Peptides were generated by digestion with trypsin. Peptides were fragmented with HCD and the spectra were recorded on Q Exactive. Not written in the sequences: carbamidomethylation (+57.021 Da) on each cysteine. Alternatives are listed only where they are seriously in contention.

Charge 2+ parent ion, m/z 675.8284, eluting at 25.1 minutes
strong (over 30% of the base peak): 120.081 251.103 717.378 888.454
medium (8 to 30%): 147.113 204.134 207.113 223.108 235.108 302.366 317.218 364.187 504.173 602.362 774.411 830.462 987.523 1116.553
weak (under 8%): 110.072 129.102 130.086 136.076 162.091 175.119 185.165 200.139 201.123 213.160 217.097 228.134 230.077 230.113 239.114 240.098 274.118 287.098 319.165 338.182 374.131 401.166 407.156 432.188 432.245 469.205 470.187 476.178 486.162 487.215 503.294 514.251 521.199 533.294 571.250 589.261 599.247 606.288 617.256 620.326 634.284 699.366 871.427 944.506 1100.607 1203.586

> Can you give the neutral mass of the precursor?
1349.642 Da, calculated as (m/z − 1.00728) × 2.

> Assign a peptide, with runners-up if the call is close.
FSGDNLPSTDLGK
Probability correct: 0.99

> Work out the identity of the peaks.
120.081 (imm(F)), 129.102 (y1-H2O), 130.086 (y1-NH3), 147.113 (y1), 200.139 (internal NL-CO), 204.134 (y2), 207.113 (a2), 217.097 (b2-H2O), 228.134 (internal NL), 230.077 (internal DN), 235.108 (b2), 274.118 (b3-H2O), 287.098 (internal GDN), 317.218 (y3), 374.131 (internal SGDN), 401.166 (internal PSTD), 407.156 (b4), 432.245 (y4), 504.173 (b5-NH3), 514.251 (internal PSTDL), 521.199 (b5), 533.294 (y5), 606.288 (a6), 617.256 (b6-NH3), 620.326 (y6), 634.284 (b6), 699.366 (y7-H2O), 717.378 (y7), 830.462 (y8), 944.506 (y9), 1116.553 (y11), 1203.586 (y12)

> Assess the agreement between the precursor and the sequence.
m/z calculated: 675.8304. Resulting error: -3.0 ppm.

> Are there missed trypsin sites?
No missed sites.

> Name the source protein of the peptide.
Glycine--tRNA ligase beta subunit (glyS, Q5ZUF9), residues 436 to 448.

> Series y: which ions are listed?
y1, y2, y3, y4, y5, y6, y7, y8, y9, y11 and y12.